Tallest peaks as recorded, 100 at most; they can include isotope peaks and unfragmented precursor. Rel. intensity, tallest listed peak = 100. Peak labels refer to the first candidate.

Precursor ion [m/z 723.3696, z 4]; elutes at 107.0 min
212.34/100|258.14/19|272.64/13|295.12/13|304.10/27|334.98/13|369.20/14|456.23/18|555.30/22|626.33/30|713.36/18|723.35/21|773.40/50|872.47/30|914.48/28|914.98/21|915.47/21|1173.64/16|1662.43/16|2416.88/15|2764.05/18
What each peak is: 369.20 y3+ +HGR, 456.23 y4+ +S, 555.30 y5+ +V, 626.33 y6+ +A, 773.40 y7+ +F, 872.47 y8+ +V
Candidate peptides: {"NTFAEVTGLSPGVTYYFK(+42.01)VFAVSHGR via the M+1 peak": "uncertain"}

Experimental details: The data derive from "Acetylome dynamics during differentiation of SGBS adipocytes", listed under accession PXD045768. Taxon: Homo sapiens. Sample conditions: strain: SGBS; material: differentiating adipocytes (cells); treatment: adipogenic differentiation; extract: acetyl-lysine immunoaffinity enriched peptides. The protease here was trypsin. Acquisition was done on Q Exactive HF.